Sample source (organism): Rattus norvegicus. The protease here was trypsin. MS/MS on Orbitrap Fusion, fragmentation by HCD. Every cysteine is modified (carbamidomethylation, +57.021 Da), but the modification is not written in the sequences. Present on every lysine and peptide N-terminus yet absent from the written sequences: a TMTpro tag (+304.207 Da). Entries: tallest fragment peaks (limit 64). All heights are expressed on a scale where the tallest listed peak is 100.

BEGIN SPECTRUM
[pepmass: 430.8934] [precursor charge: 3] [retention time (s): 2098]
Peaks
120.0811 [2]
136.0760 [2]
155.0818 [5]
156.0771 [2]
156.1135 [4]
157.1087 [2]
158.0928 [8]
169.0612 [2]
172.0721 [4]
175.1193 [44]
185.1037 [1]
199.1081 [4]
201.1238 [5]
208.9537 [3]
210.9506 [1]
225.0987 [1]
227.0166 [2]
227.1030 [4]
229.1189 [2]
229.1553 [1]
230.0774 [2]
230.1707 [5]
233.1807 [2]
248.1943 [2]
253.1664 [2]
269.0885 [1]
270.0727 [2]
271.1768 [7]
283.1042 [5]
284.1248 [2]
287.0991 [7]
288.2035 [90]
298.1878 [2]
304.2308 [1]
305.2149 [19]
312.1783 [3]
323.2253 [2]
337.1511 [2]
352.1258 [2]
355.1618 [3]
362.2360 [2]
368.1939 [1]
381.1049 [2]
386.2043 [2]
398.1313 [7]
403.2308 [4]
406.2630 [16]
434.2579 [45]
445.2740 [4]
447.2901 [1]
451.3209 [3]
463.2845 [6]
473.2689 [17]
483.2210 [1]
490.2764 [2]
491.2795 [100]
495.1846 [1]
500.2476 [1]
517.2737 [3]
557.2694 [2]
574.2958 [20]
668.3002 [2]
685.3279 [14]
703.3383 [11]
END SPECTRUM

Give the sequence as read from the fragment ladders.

Given a precursor m/z of 430.8934 and a charge of 3+, the neutral mass equals 1289.658 Da.

Series: y; read from: C-terminus; start: water plus a proton (19.018):
y1 175.1193: +156.1015 = R
y2 288.2035: +113.0842 = L/I
y3 403.2308: +115.0273 = D
y4 517.2737: +114.0429 = N
y5 574.2958: +57.0221 = G
y6 703.3383: +129.0425 = E
Whole peptide (MH+) minus the last y ion: 587.33 = a gap (could be P + W, after taking off the terminal +304.21, in either order)

b series from the N-terminal end, starting value H+ (1.007):
b1 434.2579: +433.2506 = E with the terminal +304.21
b2 491.2795: +57.0216 = G

Given the precursor mass, the b ion at 491.2795 and the y ion at 703.3383 break bonds that are 97.06 apart: P

The matched peptide is EGPEGNDIR, calculated mass 1289.654 Da. Telling L from I takes more than these masses.

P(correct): 0.99
Fragment matches:
internal GP 155.0818
y1-18 157.1087
y1-17 158.0928
internal GN 172.0721
y1 175.1193
internal PE-28 199.1081
internal DI-28 201.1238
internal PE 227.1030
internal DI 229.1189
internal ND 230.0774
y2-17 271.1768
internal GPE 284.1248
internal GND 287.0991
y2 288.2035
cleaved tag 305.2149
y3-17 386.2043
y3 403.2308
a1 406.2630
b1 434.2579
a2 463.2845
b2-18 473.2689
b2 491.2795
y4-17 500.2476
y4 517.2737
y5-17 557.2694
y5 574.2958
y6-18 685.3279
y6 703.3383